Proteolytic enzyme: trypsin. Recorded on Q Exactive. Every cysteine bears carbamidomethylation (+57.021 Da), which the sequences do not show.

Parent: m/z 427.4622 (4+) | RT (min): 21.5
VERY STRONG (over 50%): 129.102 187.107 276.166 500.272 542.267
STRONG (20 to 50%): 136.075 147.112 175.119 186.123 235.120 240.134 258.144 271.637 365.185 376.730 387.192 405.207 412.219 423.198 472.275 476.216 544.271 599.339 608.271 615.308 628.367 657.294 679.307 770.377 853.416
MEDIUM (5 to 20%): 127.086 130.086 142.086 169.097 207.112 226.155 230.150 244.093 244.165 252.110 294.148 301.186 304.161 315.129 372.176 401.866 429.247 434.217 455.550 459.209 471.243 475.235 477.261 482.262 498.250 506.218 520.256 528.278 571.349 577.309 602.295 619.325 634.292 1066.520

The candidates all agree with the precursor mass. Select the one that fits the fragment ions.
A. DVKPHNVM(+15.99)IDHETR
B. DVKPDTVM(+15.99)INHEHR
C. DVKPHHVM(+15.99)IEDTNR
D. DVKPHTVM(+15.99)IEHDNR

A, sequence DVKPHNVM(+15.99)IDHETR.

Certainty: 99%
Ion assignments:
* 175.119 = y1
* 276.166 = y2
* 405.207 = y3
* 542.267 = y4
* 271.637 = y4++
* 657.294 = y5
* 770.377 = y6
* 459.209 = y7++
* 634.292 = y10++
* 423.198 = y10+++
* 455.550 = y11+++
* 498.250 = y12+++
* 577.309 = b5
* 853.416 = y7-CH4SO
* 1066.520 = y9-CH4SO
* 602.295 = y10-CH4SO++
* 187.107 = a2